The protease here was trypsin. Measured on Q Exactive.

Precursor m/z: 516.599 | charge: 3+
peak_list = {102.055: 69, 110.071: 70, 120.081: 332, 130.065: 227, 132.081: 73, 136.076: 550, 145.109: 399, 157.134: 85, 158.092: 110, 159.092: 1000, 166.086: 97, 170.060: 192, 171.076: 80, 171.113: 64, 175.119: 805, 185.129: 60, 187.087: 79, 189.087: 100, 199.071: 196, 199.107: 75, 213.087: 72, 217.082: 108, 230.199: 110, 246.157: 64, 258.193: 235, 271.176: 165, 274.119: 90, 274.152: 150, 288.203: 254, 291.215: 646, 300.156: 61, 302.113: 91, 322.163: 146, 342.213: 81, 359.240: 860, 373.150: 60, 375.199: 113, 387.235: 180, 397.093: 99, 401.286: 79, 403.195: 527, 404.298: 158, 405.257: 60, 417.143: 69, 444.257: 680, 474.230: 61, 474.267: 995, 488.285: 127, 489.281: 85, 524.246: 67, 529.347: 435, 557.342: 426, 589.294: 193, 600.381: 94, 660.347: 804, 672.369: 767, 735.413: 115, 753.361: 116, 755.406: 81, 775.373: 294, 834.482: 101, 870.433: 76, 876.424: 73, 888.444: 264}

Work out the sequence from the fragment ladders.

For precursor m/z 516.599 and charge 3+: neutral mass 1546.775 Da.

Stepping through the y ions from the C-terminus, beginning from water plus a proton (19.018):
y1 175.119: +156.101 = R
y2 288.203: +113.084 = L/I
y3 359.240: +71.037 = A
y4 474.267: +115.027 = D
y5 660.347: +186.080 = W
y6 775.373: +115.026 = D
y7 876.424: +101.051 = T
Step from the last y ion to MH+: 671.36 = an open gap

b series, read from the N-terminus, beginning at a proton (1.007):
b1 258.193: +257.186 = L/I with the terminal +144.10
b2 387.235: +129.042 = E
b3 444.257: +57.022 = G
b4 557.342: +113.085 = L/I
b5 672.369: +115.027 = D
b7 888.444: +216.075 = a gap that may be D + T, or E + S (this step gives no order)

So the match is [iTRAQ4plex]-LEGLDTDWDALR, and its mass works out to 1546.775 Da. Note that the steps do not separate L from I.

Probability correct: 0.99
Labelled peaks: 159.092 is imm W, 474.267 is y4, 359.240 is y3, 175.119 is y1, 660.347 is y5, 672.369 is b5, 444.257 is b3, 529.347 is a4, 557.342 is b4, 145.109 is whole tag, 775.373 is y6, 888.444 is b7, 288.203 is y2, 258.193 is b1, 199.071 is int DT-18, 387.235 is b2, 271.176 is y2-17, 322.163 is y5-17(2+), 158.092 is y1-17, 230.199 is a1, 217.082 is int DT, 189.087 is int DT-28, 302.113 is int DW, 274.119 is int DW-28, 157.134 is int AL-28, 342.213 is y3-17, 755.406 is b6-18, 870.433 is b7-18, 876.424 is y7, 417.143 is int DWD, 102.055 is imm E, 171.113 is int GL, 300.156 is int EGL, 185.129 is int AL, 373.150 is int WDA